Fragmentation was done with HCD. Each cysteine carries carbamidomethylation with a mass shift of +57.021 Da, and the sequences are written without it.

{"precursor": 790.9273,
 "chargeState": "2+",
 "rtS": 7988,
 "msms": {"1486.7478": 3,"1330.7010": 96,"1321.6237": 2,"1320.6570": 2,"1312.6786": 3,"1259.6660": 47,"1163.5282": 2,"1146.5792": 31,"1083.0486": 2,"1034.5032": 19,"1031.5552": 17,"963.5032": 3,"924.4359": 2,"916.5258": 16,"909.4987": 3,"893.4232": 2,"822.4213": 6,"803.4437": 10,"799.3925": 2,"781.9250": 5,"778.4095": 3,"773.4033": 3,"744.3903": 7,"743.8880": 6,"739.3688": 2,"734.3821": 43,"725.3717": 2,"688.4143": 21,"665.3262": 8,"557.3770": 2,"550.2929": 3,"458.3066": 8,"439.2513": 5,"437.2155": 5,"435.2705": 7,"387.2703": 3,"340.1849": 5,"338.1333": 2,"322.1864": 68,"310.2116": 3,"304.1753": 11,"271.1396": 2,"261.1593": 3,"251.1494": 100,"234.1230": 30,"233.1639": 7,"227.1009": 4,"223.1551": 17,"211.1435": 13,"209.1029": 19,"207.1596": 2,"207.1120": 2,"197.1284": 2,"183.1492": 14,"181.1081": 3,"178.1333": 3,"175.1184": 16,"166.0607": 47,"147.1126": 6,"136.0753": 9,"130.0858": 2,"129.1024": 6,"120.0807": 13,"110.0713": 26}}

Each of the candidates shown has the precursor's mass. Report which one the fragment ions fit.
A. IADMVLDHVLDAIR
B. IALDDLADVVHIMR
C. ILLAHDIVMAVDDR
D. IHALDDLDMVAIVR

Answer: D
Matched b and y ions: 2 for A, 2 for B, 2 for C and 18 for D.

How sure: 99%
Matched peaks: 175.1184 is y1 | 387.2703 is y3 | 458.3066 is y4 | 557.3770 is y5 | 688.4143 is y6 | 803.4437 is y7 | 916.5258 is y8 | 1031.5552 is y9 | 1146.5792 is y10 | 1259.6660 is y11 | 1330.7010 is y12 | 734.3821 is y13(2+) | 251.1494 is b2 | 322.1864 is b3 | 435.2705 is b4 | 550.2929 is b5 | 665.3262 is b6 | 778.4095 is b7 | 1312.6786 is y12-18 | 725.3717 is y13-18(2+) | 304.1753 is b3-18 | 223.1551 is a2 | 781.9250 is precursor-18(2+) | 181.1081 is HA-28 internal | 209.1029 is HA internal | 437.2155 is HALD internal | 110.0713 is immonium H